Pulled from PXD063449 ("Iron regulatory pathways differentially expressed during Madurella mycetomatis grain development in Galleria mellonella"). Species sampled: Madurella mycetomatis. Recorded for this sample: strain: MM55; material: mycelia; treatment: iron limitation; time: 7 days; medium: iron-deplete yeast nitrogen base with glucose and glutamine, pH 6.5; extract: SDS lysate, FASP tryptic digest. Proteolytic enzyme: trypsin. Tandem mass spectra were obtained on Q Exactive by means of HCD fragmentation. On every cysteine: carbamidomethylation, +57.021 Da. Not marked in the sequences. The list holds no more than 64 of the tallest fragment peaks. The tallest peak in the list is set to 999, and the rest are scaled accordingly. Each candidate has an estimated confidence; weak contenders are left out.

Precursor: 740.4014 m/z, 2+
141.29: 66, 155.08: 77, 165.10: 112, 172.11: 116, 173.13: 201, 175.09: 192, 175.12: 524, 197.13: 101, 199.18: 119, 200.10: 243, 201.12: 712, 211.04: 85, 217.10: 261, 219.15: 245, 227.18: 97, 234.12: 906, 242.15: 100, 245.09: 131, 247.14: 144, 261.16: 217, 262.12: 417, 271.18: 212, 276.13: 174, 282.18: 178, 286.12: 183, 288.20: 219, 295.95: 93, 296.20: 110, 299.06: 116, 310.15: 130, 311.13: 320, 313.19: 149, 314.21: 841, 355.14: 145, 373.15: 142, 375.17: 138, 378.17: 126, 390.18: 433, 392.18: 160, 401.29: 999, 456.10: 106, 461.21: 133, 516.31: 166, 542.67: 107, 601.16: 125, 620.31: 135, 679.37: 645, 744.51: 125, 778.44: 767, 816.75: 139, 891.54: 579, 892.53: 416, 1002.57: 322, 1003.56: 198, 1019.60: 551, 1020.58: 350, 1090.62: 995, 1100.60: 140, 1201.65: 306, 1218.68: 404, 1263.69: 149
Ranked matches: {"NFQAQLVYDLLR": "high"}
Modifications: none | Monoisotopic mass: 1478.7882 Da | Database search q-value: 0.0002 | Protein: NAD(P)H-dependent D-xylose reductase XYR1 (MMYC01_200658, A0A175WGS1) | Position in protein: 167-178 | Cleavage: one end was not made by the enzyme
Assignments: 172.11 (int(QA-CO)); 175.12 (y1); 199.18 (int(LL-CO)); 200.10 (int(QA)); 227.18 (int(LL)); 234.12 (a2); 242.15 (int(QL)); 245.09 (b2-NH3); 262.12 (b2); 271.18 (y2-NH3); 276.13 (int(FQ)); 288.20 (y2); 313.19 (int(AQL)); 373.15 (b3-NH3); 378.17 (int(VYD)); 390.18 (b3); 392.18 (int(YDL)); 401.29 (y3); 461.21 (b4); 516.31 (y4); 679.37 (y5); 778.44 (y6); 891.54 (y7); 1002.57 (y8-NH3); 1019.60 (y8); 1090.62 (y9); 1201.65 (y10-NH3); 1218.68 (y10)